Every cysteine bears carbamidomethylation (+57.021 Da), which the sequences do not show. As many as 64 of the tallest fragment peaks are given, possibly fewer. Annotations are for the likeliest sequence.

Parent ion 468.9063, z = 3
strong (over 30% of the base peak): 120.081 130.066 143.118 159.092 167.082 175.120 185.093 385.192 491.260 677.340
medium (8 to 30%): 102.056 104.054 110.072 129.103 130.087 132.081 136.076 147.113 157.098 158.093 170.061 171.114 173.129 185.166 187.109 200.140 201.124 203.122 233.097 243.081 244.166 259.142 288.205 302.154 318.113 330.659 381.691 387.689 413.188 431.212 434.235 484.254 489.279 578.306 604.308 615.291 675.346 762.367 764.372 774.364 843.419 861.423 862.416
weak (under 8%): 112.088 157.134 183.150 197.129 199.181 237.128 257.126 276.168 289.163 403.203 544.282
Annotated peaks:
| m/z | ion |
|---|---|
| 175.120 | y1 |
| 276.168 | y2 |
| 434.235 | y4 |
| 491.260 | y5 |
| 677.340 | y6 |
| 764.372 | y7 |
| 861.423 | y8 |
| 431.212 | y8^2+ |
| 318.113 | b3 |
| 544.282 | b5 |
| 158.093 | y1-NH3 |
| 259.142 | y2-NH3 |
| 237.128 | y5-H2O^2+ |
| 330.659 | y6-NH3^2+ |
| 843.419 | y8-H2O |
| 243.081 | b2-H2O |
| 413.188 | b4-H2O |
| 102.056 | a1 |
| 233.097 | a2 |
| 143.118 | int GI-CO |
| 157.098 | int PS-CO |
| 167.082 | int PS-H2O |
| 171.114 | int GI |
| 185.093 | int PS |
| 302.154 | int MGI |
| 484.254 | int IPSW |
| 104.054 | Imm-M |
| 112.088 | Imm-R-NH3 |
| 159.092 | Imm-W |
Best candidate: EMGIIPSWGGTTR, 0.99
Precursor error: +7.3 ppm
Protein match: Ethylmalonyl-CoA decarboxylase (ECHDC1, Q9NTX5)
Organism: Homo sapiens
Observed mass: 1403.697 Da
Order not fixed by the main ion series: E1-G3, G10-T11

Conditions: The sample is from Homo sapiens. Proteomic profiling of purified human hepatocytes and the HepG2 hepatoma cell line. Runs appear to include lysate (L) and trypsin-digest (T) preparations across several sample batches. The sample: method: Q Exactive, LC-MS/MS. Digest: trypsin. The fragments were produced by HCD.